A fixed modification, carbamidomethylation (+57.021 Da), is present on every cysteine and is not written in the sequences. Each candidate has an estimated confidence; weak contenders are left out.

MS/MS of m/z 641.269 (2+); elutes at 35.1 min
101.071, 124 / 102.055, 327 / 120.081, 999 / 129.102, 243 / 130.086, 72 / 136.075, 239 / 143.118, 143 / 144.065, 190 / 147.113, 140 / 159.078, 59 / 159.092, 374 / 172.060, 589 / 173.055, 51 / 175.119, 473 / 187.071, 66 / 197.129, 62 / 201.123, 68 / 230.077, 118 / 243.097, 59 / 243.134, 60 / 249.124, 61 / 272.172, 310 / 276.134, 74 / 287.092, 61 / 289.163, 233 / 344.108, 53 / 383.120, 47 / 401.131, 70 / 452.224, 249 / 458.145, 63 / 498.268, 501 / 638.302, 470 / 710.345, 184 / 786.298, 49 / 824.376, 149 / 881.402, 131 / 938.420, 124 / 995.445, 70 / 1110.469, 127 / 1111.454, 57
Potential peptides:
#1 (ac)-EDGGGWWYNR [99%]
Modified residues: acetylation on the N-terminus; Elemental formula: C58H72N16O18; Explained intensity: 56%; Cleavages seen: 9 of 9
Fragment annotation: 175.119 -> y1; 289.163 -> y2; 452.224 -> y3; 638.302 -> y4; 824.376 -> y5; 881.402 -> y6; 938.420 -> y7; 995.445 -> y8; 1110.469 -> y9; 172.060 -> b1; 287.092 -> b2; 344.108 -> b3; 401.131 -> b4; 458.145 -> b5; 383.120 -> b4-H2O; 144.065 -> a1; 173.055 -> internal DG; 230.077 -> internal DGG; 102.055 -> Imm-E; 136.075 -> Imm-Y; 159.092 -> Imm-W

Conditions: Sample species: Homo sapiens. Digestion: trypsin. Dissociation method: HCD.